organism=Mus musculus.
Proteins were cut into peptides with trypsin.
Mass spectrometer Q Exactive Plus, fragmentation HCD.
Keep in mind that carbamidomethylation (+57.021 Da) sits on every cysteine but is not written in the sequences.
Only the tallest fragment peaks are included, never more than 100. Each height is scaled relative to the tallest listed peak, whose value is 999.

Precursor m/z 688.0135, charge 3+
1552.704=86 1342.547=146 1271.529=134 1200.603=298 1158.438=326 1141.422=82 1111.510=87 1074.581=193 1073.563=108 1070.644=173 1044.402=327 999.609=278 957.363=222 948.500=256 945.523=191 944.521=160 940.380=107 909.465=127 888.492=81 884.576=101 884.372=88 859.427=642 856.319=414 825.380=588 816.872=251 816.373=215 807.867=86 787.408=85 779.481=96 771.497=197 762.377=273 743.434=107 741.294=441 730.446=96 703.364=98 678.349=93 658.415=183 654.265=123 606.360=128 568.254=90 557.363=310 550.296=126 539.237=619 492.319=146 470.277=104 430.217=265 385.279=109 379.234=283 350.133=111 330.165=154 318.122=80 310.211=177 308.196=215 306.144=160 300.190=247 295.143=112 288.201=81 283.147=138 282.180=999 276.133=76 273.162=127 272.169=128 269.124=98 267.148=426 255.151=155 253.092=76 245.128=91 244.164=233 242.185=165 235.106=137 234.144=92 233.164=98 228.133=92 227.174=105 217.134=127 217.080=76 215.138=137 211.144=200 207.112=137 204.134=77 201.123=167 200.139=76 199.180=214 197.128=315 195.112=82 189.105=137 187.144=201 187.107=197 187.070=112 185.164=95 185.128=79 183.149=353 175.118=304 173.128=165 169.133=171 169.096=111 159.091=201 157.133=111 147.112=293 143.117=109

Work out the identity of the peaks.
175.118 (y1 +R), 539.237 (y4 +GFC), 654.265 (y5 +D), 741.294 (y6 +S), 856.319 (y7 +D), 957.363 (y8 +T), 1044.402 (y9 +S), 1158.438 (y10 +N), 1271.529 (y11 +L), 1342.547 (y12 +A), 1552.704 (y14 +PI), 825.380 (y15++ +P), 187.107 (b2 +VS), 300.190 (b3 +I), 318.122 (y2-NH3), 1141.422 (y10-NH3), 816.373 (y15-H2O++), 816.872 (y15-NH3++), 169.096 (b2-H2O), 282.180 (b3-H2O), 492.319 (b5-H2O), 308.196 (int. IPP), 379.234 (int. PPIA), 606.360 (int. PPIALN)

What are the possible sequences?
VSIIPPIALNSTDSDGFCR
Est. probability: 0.99
Other contenders: -
Probable second peptide in the scan: FFQPVLKPMLPPDAFQGK, 3+, precursor 687.37. Ions: 147.112 (y1), 204.134 (y2), 295.143 (b2), 550.296 (y5), 762.377 (y7), 859.427 (y8), 1200.603 (y11)